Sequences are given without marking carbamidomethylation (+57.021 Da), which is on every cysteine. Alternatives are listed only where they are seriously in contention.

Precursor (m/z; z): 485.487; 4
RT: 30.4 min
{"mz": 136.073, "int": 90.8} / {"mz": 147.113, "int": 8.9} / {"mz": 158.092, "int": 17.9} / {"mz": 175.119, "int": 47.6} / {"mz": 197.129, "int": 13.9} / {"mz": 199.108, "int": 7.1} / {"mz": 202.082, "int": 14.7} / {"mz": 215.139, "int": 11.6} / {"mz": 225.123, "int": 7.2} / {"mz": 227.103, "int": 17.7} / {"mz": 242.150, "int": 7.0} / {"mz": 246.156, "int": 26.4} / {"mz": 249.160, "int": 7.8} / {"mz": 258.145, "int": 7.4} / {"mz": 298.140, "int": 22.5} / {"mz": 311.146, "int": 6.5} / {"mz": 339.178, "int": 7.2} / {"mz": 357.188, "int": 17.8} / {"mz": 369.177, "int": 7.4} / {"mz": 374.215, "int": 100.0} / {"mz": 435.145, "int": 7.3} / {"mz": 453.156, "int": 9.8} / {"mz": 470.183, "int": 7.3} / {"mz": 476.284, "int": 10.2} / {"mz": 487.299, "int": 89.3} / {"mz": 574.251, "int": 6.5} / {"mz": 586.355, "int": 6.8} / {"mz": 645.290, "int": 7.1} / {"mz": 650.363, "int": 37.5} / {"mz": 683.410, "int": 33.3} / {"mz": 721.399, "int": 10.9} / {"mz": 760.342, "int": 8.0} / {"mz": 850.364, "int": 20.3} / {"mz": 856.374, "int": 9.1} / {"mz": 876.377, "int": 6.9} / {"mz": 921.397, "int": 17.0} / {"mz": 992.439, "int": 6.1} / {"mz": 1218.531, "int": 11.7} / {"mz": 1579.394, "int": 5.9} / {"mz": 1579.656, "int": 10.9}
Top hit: SNMHKHDPEAAAYLQAR
Estimated confidence: very strong, 99%
Chemical formula: C82H127N27O26S
Monoisotopic mass: 1937.9166 Da
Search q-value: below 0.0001
Protein match: Mesencephalic astrocyte-derived neurotrophic factor homolog (G4VJE7)
Neutral mass: 1937.919 Da
Order taken from the database: S1-N2, M3-H4, K5-D7, P8-A10
Assignments:
{"mz": 136.073, "int": 90.8} = ? / {"mz": 147.113, "int": 8.9} = ? / {"mz": 158.092, "int": 17.9} = y1-NH3 / {"mz": 175.119, "int": 47.6} = y1 / {"mz": 197.129, "int": 13.9} = ? / {"mz": 199.108, "int": 7.1} = internal PE-CO / {"mz": 202.082, "int": 14.7} = b2 / {"mz": 215.139, "int": 11.6} = ? / {"mz": 225.123, "int": 7.2} = ? / {"mz": 227.103, "int": 17.7} = internal PE / {"mz": 242.150, "int": 7.0} = internal LQ / {"mz": 246.156, "int": 26.4} = y2 / {"mz": 249.160, "int": 7.8} = ? / {"mz": 258.145, "int": 7.4} = ? / {"mz": 298.140, "int": 22.5} = internal PEA / {"mz": 311.146, "int": 6.5} = ? / {"mz": 339.178, "int": 7.2} = ? / {"mz": 357.188, "int": 17.8} = y3-NH3 / {"mz": 369.177, "int": 7.4} = internal PEAA / {"mz": 374.215, "int": 100.0} = y3 / {"mz": 435.145, "int": 7.3} = ? / {"mz": 453.156, "int": 9.8} = b4-NH3 / {"mz": 470.183, "int": 7.3} = b4 / {"mz": 476.284, "int": 10.2} = ? / {"mz": 487.299, "int": 89.3} = y4 / {"mz": 574.251, "int": 6.5} = b10(2+) / {"mz": 586.355, "int": 6.8} = ? / {"mz": 645.290, "int": 7.1} = b12(2+) / {"mz": 650.363, "int": 37.5} = y5 / {"mz": 683.410, "int": 33.3} = ? / {"mz": 721.399, "int": 10.9} = y6 / {"mz": 760.342, "int": 8.0} = ? / {"mz": 850.364, "int": 20.3} = b7 / {"mz": 856.374, "int": 9.1} = ? / {"mz": 876.377, "int": 6.9} = ? / {"mz": 921.397, "int": 17.0} = ? / {"mz": 992.439, "int": 6.1} = ? / {"mz": 1218.531, "int": 11.7} = b11 / {"mz": 1579.394, "int": 5.9} = ? / {"mz": 1579.656, "int": 10.9} = ?

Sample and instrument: Taxon: Schistosoma mansoni. Recorded for this sample: material: esophageal fragment; time: adult, 45 days after mouse infection. Digestion of the proteins employed trypsin.